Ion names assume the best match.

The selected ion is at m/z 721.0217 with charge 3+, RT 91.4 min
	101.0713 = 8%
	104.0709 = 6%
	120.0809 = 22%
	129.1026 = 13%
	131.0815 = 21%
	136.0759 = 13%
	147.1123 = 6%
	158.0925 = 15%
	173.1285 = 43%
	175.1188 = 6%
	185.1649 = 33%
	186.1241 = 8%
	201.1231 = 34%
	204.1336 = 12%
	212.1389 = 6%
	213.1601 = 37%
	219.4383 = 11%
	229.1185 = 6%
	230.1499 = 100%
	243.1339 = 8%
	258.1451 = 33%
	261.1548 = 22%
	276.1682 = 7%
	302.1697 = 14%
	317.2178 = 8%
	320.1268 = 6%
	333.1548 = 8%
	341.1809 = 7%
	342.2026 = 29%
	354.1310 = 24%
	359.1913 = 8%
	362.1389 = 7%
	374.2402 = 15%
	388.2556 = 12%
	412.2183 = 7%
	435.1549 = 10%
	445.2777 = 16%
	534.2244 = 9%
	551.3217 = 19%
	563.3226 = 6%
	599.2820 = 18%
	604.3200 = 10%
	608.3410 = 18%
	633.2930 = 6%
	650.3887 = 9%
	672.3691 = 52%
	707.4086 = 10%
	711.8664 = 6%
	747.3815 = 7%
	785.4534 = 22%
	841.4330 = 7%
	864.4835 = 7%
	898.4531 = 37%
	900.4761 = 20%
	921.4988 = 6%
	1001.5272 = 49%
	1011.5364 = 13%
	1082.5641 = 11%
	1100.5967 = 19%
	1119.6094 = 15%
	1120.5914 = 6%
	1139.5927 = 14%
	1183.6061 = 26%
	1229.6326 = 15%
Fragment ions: 175.12 = y1, 604.32 = y5, 841.43 = y8, 898.45 = y9, 1011.54 = y10, 1082.56 = y11, 1139.59 = y12, 333.15 = b3, 158.09 = y1-NH3, 412.22 = y8-H2O++, 101.07 = imm Q, 120.08 = imm F
Ranked matches: {"FGQAATM[+15.9949]EGIGAIGGT[-18.0106]PPAFNR": "toss-up, 40%"}
Measured neutral mass: 2160.043 Da

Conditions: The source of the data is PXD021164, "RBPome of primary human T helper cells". Sample organism: Homo sapiens. Recorded for this sample: material: CD4+ T helper cells (TH0 culture); treatment: UV crosslinking; extract: oligo-dT RNA interactome capture eluate, RNase treated. Protease: trypsin. The instrument was Q Exactive HF, and the fragmentation method was HCD.